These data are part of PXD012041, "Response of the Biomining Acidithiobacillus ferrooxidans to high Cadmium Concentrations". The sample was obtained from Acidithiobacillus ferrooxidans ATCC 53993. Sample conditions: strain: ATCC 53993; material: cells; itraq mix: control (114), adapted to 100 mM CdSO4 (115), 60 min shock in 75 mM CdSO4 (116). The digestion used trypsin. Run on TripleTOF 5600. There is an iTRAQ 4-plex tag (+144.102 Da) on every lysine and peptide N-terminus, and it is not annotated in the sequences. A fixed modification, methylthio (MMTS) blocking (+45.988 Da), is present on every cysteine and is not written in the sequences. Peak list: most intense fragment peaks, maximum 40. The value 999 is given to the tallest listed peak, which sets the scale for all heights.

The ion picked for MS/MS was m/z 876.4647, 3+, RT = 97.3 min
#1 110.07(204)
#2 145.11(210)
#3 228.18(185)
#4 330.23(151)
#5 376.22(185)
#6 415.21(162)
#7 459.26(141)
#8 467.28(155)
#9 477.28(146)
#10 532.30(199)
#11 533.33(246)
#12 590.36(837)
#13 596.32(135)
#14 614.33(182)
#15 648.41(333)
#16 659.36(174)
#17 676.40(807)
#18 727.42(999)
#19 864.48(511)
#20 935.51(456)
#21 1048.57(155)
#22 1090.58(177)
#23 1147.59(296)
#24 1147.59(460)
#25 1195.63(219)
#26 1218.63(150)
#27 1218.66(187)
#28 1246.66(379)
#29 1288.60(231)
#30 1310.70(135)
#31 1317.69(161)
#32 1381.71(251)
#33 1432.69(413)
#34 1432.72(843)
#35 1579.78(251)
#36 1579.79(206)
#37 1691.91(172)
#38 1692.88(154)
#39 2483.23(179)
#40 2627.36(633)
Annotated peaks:
* 533.33 = y_3 +KEL
* 590.36 = y_4 +G
* 727.42 = y_5 +H
* 864.48 = y_6 +H
* 935.51 = y_7 +A
* 1310.70 = y_10 +DFL
* 1381.71 = y_11 +A
* 676.40 = b_4
* 1090.58 = b_8
* 1147.59 = b_9 +G
* 1246.66 = b_10 +V
* 1317.69 = b_11 +A
* 659.36 = b_11++
* 1432.72 = b_12 +D
* 1579.79 = b_13 +F
* 1692.88 = b_14 +L
* 376.22 = a_3
* 648.41 = a_4
* 1218.66 = a_10
* 459.26 = int(GKE)
* 467.28 = int(HGK)
* 596.32 = int(HGKE)
* 110.07 = immonium H
Call: AGMKPTSEGVADFLAHHGKEL
Estimated probability: 99%
Runners-up: n/a
Formula: C108[13C]9H187N30[15N]3O33S | Monoisotopic mass: 2626.3903 Da | Error: -6.8 ppm | Bond coverage: 12 of 20 | Neutral mass: 2626.372 Da | Order not shown by the fragments: A1-K4, P5-E8, K19-L21